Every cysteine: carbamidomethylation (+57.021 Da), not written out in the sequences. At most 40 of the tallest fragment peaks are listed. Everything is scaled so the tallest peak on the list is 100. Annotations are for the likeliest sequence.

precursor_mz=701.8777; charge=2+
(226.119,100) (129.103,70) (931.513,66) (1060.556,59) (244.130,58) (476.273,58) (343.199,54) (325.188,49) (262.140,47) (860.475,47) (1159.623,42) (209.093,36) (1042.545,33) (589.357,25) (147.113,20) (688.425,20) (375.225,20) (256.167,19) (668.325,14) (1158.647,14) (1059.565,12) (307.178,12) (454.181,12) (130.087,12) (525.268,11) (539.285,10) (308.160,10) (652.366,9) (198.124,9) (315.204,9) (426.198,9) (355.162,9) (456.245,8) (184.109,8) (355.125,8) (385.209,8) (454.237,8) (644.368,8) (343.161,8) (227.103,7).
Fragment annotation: 147.113 -> y1, 262.140 -> y2, 375.225 -> y3, 476.273 -> y4, 589.357 -> y5, 688.425 -> y6, 860.475 -> y8, 931.513 -> y9, 1060.556 -> y10, 1159.623 -> y11, 644.368 -> y12(2+), 244.130 -> b2, 343.199 -> b3, 129.103 -> y1-18, 130.087 -> y1-17, 1042.545 -> y10-18, 226.119 -> b2-18, 227.103 -> b2-17, 325.188 -> b3-18, 525.268 -> b5-18, 315.204 -> a3, 343.161 -> int AGDV, 385.209 -> int GDVI
ID: DKVQ[Deamidated]AGDVITIDK 99%
PTMs: deamidation on Q4
Monoisotopic mass: 1401.7351 Da
Explained intensity: 80%
Cleavages seen: 11 of 12
From protein: RuvB-like 2 (RUVBL2, Q9Y230)
Residues: 185-197
Protein's organism: Homo sapiens
Neutral mass: 1401.741 Da
Order not shown by the fragments: G6-D7

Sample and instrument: The material is from Homo sapiens. The protease here was trypsin. The peptide ions were fragmented by HCD.